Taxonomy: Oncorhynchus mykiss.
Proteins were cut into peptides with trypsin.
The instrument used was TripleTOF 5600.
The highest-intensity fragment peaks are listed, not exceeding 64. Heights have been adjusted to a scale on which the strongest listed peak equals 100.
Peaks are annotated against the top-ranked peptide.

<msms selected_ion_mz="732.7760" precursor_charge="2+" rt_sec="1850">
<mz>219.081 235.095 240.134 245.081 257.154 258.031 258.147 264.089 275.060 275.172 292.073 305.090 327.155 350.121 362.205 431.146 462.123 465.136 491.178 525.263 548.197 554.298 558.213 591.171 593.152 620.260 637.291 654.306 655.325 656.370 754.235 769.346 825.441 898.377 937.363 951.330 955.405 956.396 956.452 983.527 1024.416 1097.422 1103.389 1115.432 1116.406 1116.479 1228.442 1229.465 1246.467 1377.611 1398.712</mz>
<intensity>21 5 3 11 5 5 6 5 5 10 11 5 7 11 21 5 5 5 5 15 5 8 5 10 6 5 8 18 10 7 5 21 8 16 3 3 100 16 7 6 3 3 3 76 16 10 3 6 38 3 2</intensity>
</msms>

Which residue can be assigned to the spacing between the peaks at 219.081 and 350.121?
The distance between the peaks is 131.040, which fits the residue mass of methionine (M), 131.040.

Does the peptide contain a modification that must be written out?
Yes, the following: carbamidomethylation on C4.

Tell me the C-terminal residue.
Lysine, K.

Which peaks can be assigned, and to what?
b2 (219.081), y2-NH3 (258.147), y2 (275.172), b3 (350.121), y3 (362.205), y4 (525.263), y9^2+ (558.213), y5-NH3 (637.291), y5 (654.306), y6 (769.346), y7 (898.377), y8 (955.405), y9-H2O (1097.422), y9 (1115.432), y10-H2O (1228.442), y10-NH3 (1229.465), y10 (1246.467)

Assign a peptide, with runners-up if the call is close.
SMMC[Carbamidomethyl]GEDEYSQK
Estimated probability: 0.99

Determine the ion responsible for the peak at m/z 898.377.
m/z: 898.377 | Ion: y7 | Description: the last 7 residues (EDEYSQK), charge 1+

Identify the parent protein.
Tropomyosin alpha-1 chain (tpm2, A0A8K9V182), residues 206 to 217.

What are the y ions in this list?
y2, y3, y4, y5, y6, y7, y8, y9 and y10.

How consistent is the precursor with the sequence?
The deviation from the calculated m/z of 732.7756 is +0.5 ppm.